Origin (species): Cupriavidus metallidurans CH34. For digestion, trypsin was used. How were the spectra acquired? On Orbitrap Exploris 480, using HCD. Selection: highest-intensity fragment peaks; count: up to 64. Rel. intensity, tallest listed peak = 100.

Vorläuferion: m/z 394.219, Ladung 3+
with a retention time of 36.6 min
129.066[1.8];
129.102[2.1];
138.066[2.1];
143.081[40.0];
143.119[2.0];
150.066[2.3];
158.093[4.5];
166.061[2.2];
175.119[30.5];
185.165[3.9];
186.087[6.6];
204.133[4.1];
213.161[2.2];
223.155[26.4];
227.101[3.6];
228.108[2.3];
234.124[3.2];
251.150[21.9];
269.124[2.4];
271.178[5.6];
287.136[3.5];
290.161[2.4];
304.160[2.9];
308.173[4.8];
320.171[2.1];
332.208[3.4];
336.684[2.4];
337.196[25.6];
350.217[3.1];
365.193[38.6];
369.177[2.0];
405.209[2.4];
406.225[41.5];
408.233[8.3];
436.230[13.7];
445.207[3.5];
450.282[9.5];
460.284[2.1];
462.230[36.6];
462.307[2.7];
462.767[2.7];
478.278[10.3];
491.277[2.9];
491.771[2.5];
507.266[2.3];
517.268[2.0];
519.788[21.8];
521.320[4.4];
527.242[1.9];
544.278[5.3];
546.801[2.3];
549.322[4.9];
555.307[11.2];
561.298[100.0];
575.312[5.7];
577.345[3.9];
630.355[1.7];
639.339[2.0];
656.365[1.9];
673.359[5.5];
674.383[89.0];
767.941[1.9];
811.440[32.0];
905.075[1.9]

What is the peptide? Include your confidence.
AAGGLHIVGTER (high)

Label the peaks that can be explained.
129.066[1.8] [AG internal];
129.102[2.1] [?];
138.066[2.1] [?];
143.081[40.0] [b2];
143.119[2.0] [?];
150.066[2.3] [?];
158.093[4.5] [y1-NH3];
166.061[2.2] [?];
175.119[30.5] [y1];
185.165[3.9] [IV-CO internal];
186.087[6.6] [AGG internal];
204.133[4.1] [?];
213.161[2.2] [IV internal];
223.155[26.4] [LH-CO internal];
227.101[3.6] [?];
228.108[2.3] [?];
234.124[3.2] [?];
251.150[21.9] [LH internal];
269.124[2.4] [?];
271.178[5.6] [?];
287.136[3.5] [y2-NH3];
290.161[2.4] [?];
304.160[2.9] [y2];
308.173[4.8] [GLH internal];
320.171[2.1] [?];
332.208[3.4] [?];
336.684[2.4] [?];
337.196[25.6] [?];
350.217[3.1] [HIV internal];
365.193[38.6] [GGLH internal];
369.177[2.0] [?];
405.209[2.4] [y3];
406.225[41.5] [y7++];
408.233[8.3] [?];
436.230[13.7] [?];
445.207[3.5] [y4-NH3];
450.282[9.5] [?];
460.284[2.1] [?];
462.230[36.6] [y4];
462.307[2.7] [?];
462.767[2.7] [y8++];
478.278[10.3] [?];
491.277[2.9] [y9++];
491.771[2.5] [?];
507.266[2.3] [b6];
517.268[2.0] [?];
519.788[21.8] [y10++];
521.320[4.4] [?];
527.242[1.9] [?];
544.278[5.3] [?];
546.801[2.3] [?];
549.322[4.9] [?];
555.307[11.2] [y11++];
561.298[100.0] [y5];
575.312[5.7] [?];
577.345[3.9] [?];
630.355[1.7] [?];
639.339[2.0] [?];
656.365[1.9] [y6-H2O];
673.359[5.5] [?];
674.383[89.0] [y6];
767.941[1.9] [?];
811.440[32.0] [y7];
905.075[1.9] [?]

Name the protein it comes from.
Protein translocase subunit SecA (secA, Q1LIN6), residues 560 to 571.

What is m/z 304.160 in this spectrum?
mz=304.160; ion=y2; description=the last 2 residues (ER), charge 1+

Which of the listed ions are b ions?
b2 and b6.

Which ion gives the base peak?
m/z 561.298 corresponds to y5, i.e. the last 5 residues (VGTER), charge 1+.